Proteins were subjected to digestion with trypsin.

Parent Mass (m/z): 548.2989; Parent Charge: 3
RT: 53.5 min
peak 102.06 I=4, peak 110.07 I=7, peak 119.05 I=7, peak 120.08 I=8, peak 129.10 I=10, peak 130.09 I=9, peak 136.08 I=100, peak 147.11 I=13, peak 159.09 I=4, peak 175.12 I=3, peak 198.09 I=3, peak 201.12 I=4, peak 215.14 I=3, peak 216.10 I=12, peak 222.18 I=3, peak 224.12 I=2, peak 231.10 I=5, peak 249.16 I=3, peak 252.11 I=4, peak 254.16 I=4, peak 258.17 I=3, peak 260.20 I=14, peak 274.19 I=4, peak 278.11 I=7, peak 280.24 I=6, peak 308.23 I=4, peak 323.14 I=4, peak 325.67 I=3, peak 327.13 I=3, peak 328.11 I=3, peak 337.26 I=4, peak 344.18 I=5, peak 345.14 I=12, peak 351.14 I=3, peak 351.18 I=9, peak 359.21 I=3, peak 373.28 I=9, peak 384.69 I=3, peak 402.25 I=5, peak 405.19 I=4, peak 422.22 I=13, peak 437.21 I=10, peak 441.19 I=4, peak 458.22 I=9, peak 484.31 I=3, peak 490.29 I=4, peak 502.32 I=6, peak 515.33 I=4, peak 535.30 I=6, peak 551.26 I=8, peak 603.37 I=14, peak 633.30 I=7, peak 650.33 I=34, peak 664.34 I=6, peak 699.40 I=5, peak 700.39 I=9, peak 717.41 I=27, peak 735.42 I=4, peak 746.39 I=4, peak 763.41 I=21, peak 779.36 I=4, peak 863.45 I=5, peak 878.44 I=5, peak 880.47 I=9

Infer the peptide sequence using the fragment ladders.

Charge 3+ and m/z 548.2989 put the neutral mass of the precursor at 1641.875 Da.

y series | from C-terminus | start H2O + H+ (19.018):
y1 147.11: +128.09 = K
y2 260.20: +113.09 = L/I
y3 373.28: +113.08 = L/I
y4 502.32: +129.04 = E
y5 603.37: +101.05 = T
y6 717.41: +114.04 = N
y7 880.47: +163.06 = Y
Spacing between the final y ion and MH+: 762.41 = an open gap

b-ion ladder, read starting at the N-terminus, from a single proton (1.007):
b ion 351.18: +350.17 = an open gap
b ion 422.22: +71.04 = A
b ion 535.30: +113.08 = L/I
b ion 650.33: +115.03 = D
b ion 763.41: +113.08 = L/I

Result: <gap 350.17>ALDLYNTELLK, incomplete where a mass is shown. L stands for leucine or isoleucine, which have the same mass.

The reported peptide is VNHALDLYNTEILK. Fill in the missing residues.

VNH weighs 350.170, for the gap of 350.17.
Calculated mass 1641.873 Da; observed 1641.875 Da.

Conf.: almost certain, 99%
Interpreted peaks: y1 (147.11), y2 (260.20), y3 (373.28), y4 (502.32), y5 (603.37), y6 (717.41), y6^2 (359.21), y7 (880.47), b3 (351.18), b4 (422.22), b5 (535.30), b6 (650.33), b6^2 (325.67), b7 (763.41), y1-18 (129.10), y1-17 (130.09), y4-18 (484.31), y6-18 (699.40), y6-17 (700.39), y7-17 (863.45), b4-17 (405.19), b6-17 (633.30), b7-17 (746.39), a7 (735.42), int(NT-18) (198.09), int(NT) (216.10), int(NH-28) (224.12), int(TE) (231.10), int(NH) (252.11), int(YN) (278.11), int(NHA) (323.14), int(NTE-18) (327.13), int(TEI) (344.18), int(NTE) (345.14), int(HALD) (437.21), int(NTEI) (458.22), imm. E (102.06), imm. H (110.07), imm. Y (136.08)